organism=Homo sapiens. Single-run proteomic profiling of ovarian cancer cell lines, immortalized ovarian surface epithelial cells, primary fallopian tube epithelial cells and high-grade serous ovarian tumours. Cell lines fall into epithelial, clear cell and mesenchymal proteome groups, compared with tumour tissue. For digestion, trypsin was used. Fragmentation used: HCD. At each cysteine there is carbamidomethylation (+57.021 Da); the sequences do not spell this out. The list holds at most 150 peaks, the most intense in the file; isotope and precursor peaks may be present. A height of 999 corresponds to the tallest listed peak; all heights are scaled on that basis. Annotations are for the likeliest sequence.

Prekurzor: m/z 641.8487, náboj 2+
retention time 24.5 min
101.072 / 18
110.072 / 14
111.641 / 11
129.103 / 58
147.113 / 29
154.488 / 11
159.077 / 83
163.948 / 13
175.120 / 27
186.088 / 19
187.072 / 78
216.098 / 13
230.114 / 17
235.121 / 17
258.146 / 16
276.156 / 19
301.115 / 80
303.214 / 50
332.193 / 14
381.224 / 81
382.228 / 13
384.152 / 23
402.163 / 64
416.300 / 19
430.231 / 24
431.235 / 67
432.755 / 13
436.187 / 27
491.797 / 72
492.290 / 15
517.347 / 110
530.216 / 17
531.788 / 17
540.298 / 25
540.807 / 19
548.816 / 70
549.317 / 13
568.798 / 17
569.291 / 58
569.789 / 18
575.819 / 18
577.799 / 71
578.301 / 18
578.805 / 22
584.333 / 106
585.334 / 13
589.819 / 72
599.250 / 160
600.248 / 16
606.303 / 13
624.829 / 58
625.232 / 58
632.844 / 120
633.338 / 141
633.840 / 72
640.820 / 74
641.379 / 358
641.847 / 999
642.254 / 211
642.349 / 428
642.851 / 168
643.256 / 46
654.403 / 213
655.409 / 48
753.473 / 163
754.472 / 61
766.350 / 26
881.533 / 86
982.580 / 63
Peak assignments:
- Imm-Q, 101.07
- Imm-H, 110.07
- y1-18, 129.10
- y1, 147.11
- a2, 159.08
- internal AN, 186.09
- b2, 187.07
- internal NT, 216.10
- internal TQ, 230.11
- b3, 301.12
- y2, 303.21
- b4-18, 384.15
- b4, 402.16
- y3, 416.30
- y7-17^2, 432.76
- y8^2, 491.80
- y4, 517.35
- b5, 530.22
- y9-17^2, 540.30
- y9^2, 548.82
- y9^2 13C, 549.32
- b10^2, 568.80
- y10-17^2, 575.82
- y10^2, 584.33
- precursor-18^2, 632.84
- precursor-17^2, 633.34
- precursor-17^2 13C, 633.84
- precursor^2, 641.85
- precursor^2 13C, 642.35
- precursor^2 13C2, 642.85
- y5, 654.40
- y5 13C, 655.41
- y6, 753.47
- y6 13C, 754.47
- b7, 766.35
- y7, 881.53
- y8, 982.58
Rank 1: DANTQVHTLRK (prob. 99%)
Modified residues: none | Matched intensity: 69% | Protein's organism: Homo sapiens | Order not shown by the fragments: none